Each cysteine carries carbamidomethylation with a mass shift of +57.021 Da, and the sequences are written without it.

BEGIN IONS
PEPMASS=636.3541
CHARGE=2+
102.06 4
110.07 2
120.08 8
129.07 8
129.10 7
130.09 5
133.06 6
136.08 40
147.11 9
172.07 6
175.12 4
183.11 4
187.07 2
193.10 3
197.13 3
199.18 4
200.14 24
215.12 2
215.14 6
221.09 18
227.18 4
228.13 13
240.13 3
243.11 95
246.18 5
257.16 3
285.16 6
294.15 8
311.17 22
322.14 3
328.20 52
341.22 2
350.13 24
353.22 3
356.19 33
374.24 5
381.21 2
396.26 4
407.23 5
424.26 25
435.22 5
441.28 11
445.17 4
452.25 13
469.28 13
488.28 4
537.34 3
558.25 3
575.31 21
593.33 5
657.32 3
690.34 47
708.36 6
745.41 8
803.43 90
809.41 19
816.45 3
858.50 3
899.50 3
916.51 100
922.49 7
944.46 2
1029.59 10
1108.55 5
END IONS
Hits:
1. AGNILLDSNGAVK | almost certain, 99%
Modified residues: none
Formula: C54H94N16O19
Monoisotopic mass: 1270.6881 Da
Mass error: +4.3 ppm
Cleavages seen: 10 of 12
Observed mass: 1270.694 Da
Identified fragments:
y9: 916.51
b3: 243.11
y8: 803.43
a4: 328.20
y7: 690.34
b4: 356.19
NI-CO internal: 200.14
y6: 575.31
NI internal: 228.13
b5-NH3: 452.25
b5: 469.28
a5: 441.28
y10: 1029.59
y1: 147.11
b2: 129.07
y1-H2O: 129.10
GNI internal: 285.16
GN internal: 172.07
y2: 246.18
y4: 374.24
b12-NH3: 1108.55
y1-NH3: 130.09
IL-CO internal: 199.18
y5: 488.28
IL internal: 227.18
NIL internal: 341.22
a3: 215.12

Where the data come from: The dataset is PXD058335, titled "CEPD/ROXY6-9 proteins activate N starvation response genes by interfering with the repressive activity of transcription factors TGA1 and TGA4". Sample: Arabidopsis thaliana. Sample details: strain: Col-0; material: root; treatment: biotin 150 µM, 1 h; extract: streptavidin pull-down of biotinylated proteins. Proteins were subjected to digestion with trypsin. The data come from Q Exactive HF. Fragment m/z values are singly charged equivalents where a charge could be assigned, and as recorded otherwise.